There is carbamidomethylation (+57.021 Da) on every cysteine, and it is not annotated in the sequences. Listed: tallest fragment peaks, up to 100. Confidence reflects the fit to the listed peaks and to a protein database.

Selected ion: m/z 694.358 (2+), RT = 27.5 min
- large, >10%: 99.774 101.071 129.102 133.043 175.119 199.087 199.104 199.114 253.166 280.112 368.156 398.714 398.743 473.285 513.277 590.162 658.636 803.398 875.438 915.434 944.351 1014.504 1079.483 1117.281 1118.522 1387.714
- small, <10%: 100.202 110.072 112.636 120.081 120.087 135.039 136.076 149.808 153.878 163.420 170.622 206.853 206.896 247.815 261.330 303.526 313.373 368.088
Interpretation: LRNECLEVQAR
Certainty: high, 99%
Modifications: only the fixed ones | Elemental formula: C56H98N20O19S | Calculated mass: 1386.7038 Da | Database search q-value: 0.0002 | Source protein: Tropomyosin, putative (G4LV43) | Location: 109-119 | Observed mass: 1386.701 Da | Order not shown by the fragments: L1-R2, N3-E4, C5-E7, Q9-A10
Interpreted peaks:
mz,ion
101.07,imm Q
133.04,imm C(cam)
175.12,y_1
253.17,b_2-NH3
473.29,y_4
513.28,b_4
875.44,y_7
915.43,b_7
1014.50,b_8
1118.52,y_9
1387.71,precursor

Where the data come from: Species sampled: Schistosoma mansoni. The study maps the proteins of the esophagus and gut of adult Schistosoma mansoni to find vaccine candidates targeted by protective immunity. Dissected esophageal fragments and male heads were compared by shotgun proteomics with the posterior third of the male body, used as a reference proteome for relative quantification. Sample conditions: material: esophageal fragment; time: adult, 45 days after mouse infection. The digest was prepared with trypsin.